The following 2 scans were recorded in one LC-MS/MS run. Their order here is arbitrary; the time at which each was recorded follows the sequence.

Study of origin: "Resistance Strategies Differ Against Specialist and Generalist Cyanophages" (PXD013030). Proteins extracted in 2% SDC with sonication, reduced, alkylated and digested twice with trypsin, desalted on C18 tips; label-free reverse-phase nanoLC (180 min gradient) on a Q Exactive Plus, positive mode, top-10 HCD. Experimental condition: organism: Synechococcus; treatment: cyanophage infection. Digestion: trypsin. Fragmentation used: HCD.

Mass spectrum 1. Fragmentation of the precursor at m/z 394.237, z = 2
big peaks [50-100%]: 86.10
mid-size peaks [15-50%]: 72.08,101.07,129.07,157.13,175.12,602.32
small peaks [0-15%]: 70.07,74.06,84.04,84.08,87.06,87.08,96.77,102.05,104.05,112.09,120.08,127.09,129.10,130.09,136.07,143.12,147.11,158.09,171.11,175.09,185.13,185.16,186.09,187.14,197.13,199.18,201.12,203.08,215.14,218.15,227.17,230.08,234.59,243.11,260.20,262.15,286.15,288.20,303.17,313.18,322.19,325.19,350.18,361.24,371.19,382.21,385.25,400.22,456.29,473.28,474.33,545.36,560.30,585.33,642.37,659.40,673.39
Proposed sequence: GANAITLK (99%)
Peak identities: 74.06 [Imm-T], 84.08 [Imm-K-NH3], 86.10 [Imm-L/I], 87.06 [Imm-N], 101.07 [a2], 129.07 [b2], 129.10 [y1-H2O], 130.09 [y1-NH3], 147.11 [y1], 243.11 [b3], 260.20 [y2], 361.24 [y3], 400.22 [internal NAIT], 545.36 [y5], 642.37 [y6-NH3], 659.40 [y6]
tR = 81.6 min

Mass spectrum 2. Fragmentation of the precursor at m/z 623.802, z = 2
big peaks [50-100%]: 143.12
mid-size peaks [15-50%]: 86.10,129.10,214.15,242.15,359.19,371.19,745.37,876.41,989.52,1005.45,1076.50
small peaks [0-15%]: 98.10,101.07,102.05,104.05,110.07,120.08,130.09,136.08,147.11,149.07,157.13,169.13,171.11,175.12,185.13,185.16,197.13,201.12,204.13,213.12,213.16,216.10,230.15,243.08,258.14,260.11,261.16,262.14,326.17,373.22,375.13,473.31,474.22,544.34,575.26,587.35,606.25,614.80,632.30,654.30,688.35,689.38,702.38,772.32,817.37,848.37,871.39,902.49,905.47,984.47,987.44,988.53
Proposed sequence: (cam)-LAEMGITDPDK (85%)
Peak identities: 86.10 [Imm-L/I], 102.05 [Imm-E], 104.05 [Imm-M], 129.10 [y1-H2O], 130.09 [y1-NH3], 143.12 [a1], 147.11 [y1], 171.11 [b1], 214.15 [a2], 242.15 [b2], 262.14 [y2], 359.19 [y3], 371.19 [b3], 474.22 [y4], 575.26 [y5], 614.80 [prec-H2O(2+)], 688.35 [y6], 745.37 [y7], 876.41 [y8], 987.44 [y9-H2O], 1005.45 [y9]
tR = 116.9 min